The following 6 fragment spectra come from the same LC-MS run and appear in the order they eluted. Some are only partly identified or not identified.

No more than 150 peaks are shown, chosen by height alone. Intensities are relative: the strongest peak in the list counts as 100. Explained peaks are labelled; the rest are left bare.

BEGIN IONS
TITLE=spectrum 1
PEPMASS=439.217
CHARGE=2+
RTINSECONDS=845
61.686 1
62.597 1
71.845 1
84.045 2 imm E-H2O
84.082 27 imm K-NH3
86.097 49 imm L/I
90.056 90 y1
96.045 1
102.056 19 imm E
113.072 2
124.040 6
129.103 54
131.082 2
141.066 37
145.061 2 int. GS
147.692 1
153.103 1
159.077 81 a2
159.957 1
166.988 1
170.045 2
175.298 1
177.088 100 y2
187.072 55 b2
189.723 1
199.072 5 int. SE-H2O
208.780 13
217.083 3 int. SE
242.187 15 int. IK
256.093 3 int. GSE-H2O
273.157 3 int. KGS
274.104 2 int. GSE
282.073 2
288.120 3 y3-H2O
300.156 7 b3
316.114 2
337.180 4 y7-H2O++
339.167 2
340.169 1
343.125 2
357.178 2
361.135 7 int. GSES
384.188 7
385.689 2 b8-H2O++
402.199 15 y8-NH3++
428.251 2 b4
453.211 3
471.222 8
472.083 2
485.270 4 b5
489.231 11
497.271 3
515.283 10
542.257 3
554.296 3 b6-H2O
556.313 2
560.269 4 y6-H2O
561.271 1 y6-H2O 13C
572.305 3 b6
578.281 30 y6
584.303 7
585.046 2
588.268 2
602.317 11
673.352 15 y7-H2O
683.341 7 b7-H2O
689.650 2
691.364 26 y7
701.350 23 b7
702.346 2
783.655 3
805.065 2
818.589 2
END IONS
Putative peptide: GEIKGSESA
Conf.: confident, 99%
Monoisotopic mass: 876.4189 Da
Neutral mass: 876.419 Da

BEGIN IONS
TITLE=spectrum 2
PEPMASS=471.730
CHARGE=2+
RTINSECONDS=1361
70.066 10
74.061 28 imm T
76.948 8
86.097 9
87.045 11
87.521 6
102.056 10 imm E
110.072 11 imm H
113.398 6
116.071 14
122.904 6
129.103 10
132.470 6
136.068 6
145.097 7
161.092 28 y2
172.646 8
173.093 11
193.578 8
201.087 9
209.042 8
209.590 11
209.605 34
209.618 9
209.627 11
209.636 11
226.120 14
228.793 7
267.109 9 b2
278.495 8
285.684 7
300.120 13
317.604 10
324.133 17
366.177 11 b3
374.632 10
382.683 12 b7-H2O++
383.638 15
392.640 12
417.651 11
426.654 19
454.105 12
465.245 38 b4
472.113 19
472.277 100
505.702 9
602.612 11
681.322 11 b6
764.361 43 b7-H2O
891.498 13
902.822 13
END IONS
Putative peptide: HEVVSETAA
Conf.: confident, 99%
Monoisotopic mass: 941.4454 Da
Neutral mass: 941.445 Da

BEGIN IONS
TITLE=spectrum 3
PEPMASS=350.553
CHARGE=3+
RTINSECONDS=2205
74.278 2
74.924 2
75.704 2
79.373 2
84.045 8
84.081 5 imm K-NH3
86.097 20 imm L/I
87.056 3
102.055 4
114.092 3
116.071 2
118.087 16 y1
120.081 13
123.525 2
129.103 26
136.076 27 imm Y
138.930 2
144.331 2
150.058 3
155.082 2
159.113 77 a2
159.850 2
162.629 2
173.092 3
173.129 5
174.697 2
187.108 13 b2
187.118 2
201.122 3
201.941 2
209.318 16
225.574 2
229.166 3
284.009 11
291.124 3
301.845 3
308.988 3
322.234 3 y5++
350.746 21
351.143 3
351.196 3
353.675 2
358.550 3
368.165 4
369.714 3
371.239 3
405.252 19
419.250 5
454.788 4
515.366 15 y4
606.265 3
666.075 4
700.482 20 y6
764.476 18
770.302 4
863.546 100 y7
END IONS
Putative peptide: SVYGKLRKV
Conf.: confident, 99%
Monoisotopic mass: 1048.6393 Da
Neutral mass: 1048.637 Da

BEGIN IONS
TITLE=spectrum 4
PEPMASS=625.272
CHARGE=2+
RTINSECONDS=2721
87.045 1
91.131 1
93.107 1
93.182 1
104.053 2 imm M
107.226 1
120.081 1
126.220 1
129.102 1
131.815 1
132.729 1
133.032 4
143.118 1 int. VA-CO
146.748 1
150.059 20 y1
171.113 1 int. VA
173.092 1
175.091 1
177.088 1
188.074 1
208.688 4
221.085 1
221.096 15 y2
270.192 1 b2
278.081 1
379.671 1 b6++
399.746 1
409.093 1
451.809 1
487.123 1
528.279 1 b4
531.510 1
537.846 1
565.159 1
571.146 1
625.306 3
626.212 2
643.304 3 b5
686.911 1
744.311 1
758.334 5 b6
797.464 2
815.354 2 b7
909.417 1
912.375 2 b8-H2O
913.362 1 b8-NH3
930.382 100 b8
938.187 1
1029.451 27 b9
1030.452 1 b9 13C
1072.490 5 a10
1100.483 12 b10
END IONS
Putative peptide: RLEEDDGDVAM
Conf.: confident, 99%
Monoisotopic mass: 1248.5292 Da
Neutral mass: 1248.529 Da

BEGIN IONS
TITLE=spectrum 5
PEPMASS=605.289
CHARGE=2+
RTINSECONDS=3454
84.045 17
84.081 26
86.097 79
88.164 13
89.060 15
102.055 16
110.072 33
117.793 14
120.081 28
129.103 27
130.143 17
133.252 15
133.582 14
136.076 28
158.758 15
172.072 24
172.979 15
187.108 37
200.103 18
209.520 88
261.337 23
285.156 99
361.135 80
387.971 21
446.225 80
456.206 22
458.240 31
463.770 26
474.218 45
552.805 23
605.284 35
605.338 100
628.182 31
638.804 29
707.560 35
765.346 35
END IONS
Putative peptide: unknown
Neutral mass: 1208.563 Da

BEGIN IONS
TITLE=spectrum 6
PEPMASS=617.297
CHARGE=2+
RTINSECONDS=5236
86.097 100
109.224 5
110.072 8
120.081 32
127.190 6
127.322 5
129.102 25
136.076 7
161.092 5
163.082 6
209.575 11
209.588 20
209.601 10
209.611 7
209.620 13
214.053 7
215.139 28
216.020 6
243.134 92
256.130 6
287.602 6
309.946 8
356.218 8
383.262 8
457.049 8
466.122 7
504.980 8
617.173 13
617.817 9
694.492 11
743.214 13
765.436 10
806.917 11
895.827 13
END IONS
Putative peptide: unknown
Neutral mass: 1232.579 Da

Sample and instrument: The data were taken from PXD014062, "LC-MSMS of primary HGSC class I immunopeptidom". Species sampled: Homo sapiens. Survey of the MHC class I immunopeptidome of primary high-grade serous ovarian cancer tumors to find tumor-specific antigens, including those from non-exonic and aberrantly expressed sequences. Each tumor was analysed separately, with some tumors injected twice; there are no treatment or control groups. Sample details: material: ovarian tumor tissue; clinical group: high-grade serous ovarian carcinoma; extract: MHC class I immunoprecipitated peptides (W6/32). Protease treatment was omitted before the peptides were measured. Source instrument: Q Exactive HF.